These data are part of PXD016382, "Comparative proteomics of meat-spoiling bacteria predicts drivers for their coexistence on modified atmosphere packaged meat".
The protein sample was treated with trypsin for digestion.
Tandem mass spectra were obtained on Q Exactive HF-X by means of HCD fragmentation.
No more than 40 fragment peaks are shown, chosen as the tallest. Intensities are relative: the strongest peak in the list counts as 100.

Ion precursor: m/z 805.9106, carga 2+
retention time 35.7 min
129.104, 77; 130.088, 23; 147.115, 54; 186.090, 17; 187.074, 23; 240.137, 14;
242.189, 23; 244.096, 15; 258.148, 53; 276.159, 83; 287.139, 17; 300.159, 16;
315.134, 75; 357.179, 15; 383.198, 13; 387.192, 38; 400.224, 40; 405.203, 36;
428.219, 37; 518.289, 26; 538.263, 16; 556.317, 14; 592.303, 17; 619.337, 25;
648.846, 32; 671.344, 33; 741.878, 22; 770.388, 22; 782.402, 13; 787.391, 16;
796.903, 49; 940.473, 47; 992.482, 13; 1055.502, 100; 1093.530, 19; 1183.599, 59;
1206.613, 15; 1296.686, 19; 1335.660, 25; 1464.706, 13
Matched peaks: y1-H2O = 129.104; y1-NH3 = 130.088; y1 = 147.115; b3 = 186.090; internal GE = 187.074; internal LK = 242.189; internal GGE = 244.096; y2-H2O = 258.148; y2 = 276.159; a4 = 287.139; internal GEL = 300.159; b4 = 315.134; internal GGEL = 357.179; y3-H2O = 387.192; a5 = 400.224; y3 = 405.203; b5 = 428.219; y4 = 518.289; b11-H2O++ = 538.263; b6 = 556.317; y10++ = 592.303; y5 = 619.337; y11++ = 648.846; b7 = 671.344; y13++ = 741.878; y14++ = 770.388; y6 = 782.402; precursor-H2O++ = 796.903; y8 = 940.473; b10 = 992.482; y9 = 1055.502; b11 = 1093.530; y10 = 1183.599; b12 = 1206.613; y11 = 1296.686; b13 = 1335.660; b14 = 1464.706
Leading candidate: AGGELKDGTYTLEEK
P(correct): 99%
Monoisotopic mass: 1609.7835 Da
Precursor error: +14.3 ppm
Matched intensity: 97%
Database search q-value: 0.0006
Order taken from the database: G8-T9